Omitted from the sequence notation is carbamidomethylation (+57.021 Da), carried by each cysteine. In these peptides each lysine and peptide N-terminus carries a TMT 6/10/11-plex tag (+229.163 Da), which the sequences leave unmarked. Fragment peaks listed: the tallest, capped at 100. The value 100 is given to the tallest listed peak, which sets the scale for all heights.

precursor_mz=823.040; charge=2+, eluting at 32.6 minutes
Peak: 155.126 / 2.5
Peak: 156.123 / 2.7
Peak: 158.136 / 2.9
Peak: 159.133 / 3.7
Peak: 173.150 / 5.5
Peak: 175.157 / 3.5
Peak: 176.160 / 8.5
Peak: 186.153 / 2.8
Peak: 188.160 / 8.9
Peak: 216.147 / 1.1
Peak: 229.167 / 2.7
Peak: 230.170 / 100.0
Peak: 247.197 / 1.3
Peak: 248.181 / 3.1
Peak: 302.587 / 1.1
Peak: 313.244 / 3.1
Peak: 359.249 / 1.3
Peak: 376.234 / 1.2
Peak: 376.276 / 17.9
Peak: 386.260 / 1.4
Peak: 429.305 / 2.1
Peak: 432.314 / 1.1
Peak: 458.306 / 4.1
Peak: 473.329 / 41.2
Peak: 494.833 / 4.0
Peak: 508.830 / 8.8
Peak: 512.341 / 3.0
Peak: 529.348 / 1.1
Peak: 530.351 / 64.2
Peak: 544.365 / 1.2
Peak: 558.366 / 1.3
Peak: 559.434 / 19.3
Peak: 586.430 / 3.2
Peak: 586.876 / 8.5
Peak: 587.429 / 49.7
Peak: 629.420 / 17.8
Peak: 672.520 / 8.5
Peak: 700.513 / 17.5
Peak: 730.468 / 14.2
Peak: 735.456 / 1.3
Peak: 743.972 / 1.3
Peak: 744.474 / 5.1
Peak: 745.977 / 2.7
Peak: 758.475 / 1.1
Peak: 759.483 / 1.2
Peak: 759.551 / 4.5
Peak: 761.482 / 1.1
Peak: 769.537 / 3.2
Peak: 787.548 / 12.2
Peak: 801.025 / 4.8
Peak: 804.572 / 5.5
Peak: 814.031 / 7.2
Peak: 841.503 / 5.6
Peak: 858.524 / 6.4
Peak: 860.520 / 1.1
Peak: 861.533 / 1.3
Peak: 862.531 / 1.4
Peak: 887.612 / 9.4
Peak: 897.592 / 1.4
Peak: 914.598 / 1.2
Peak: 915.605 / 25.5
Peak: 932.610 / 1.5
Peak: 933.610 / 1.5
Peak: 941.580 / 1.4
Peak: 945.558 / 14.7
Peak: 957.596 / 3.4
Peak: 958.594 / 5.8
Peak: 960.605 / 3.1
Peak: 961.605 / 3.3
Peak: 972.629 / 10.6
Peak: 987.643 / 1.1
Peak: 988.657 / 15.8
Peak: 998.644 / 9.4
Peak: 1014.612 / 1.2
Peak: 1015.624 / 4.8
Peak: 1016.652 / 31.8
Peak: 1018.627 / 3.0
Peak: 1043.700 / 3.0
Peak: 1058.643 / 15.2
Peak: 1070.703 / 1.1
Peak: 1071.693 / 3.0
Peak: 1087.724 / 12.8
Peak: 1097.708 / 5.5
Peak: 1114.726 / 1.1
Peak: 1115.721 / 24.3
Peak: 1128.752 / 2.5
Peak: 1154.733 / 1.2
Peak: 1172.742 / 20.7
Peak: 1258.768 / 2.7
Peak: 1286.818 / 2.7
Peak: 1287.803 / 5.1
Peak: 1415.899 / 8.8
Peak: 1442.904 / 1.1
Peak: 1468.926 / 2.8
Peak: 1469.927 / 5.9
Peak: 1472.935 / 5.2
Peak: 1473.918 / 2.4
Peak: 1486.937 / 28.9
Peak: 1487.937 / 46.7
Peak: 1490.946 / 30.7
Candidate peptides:
#1 KLSQTVGPK - 0.99
Modifications: only the fixed ones | Elemental formula: C66[13C]12H136N15[15N]3O19 | Share of listed intensity explained: 67% | Cleavages seen: 8 of 8 | Source protein: Nascent polypeptide-associated complex subunit alpha, muscle-specific form (Naca, P70670) | Observed mass: 1644.065 Da | Order not fixed by the main ion series: none
Fragment ions: 230.170 -> whole tag, 359.249 -> y1-NH3, 376.276 -> y1, 458.306 -> b4(2+), 473.329 -> y2, 508.830 -> b5(2+), 512.341 -> y3-H2O, 530.351 -> y3, 558.366 -> b6(2+), 559.434 -> a1, 586.876 -> b7(2+), 587.429 -> b1, 629.420 -> y4, 672.520 -> a2, 700.513 -> b2, 730.468 -> y5, 759.551 -> a3, 769.537 -> b3-H2O, 787.548 -> b3, 814.031 -> precursor-H2O(2+), 841.503 -> y6-NH3, 858.524 -> y6, 887.612 -> a4, 897.592 -> b4-H2O, 915.605 -> b4, 945.558 -> y7, 988.657 -> a5, 998.644 -> b5-H2O, 1016.652 -> b5, 1058.643 -> y8, 1087.724 -> a6, 1097.708 -> b6-H2O, 1115.721 -> b6, 1154.733 -> b7-H2O, 1172.742 -> b7

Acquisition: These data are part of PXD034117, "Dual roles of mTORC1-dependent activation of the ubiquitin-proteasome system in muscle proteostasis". The sample material stems from Mus musculus. Experimental condition: material: skeletal muscle. Digestion protease: trypsin. Source instrument: Q Exactive HF.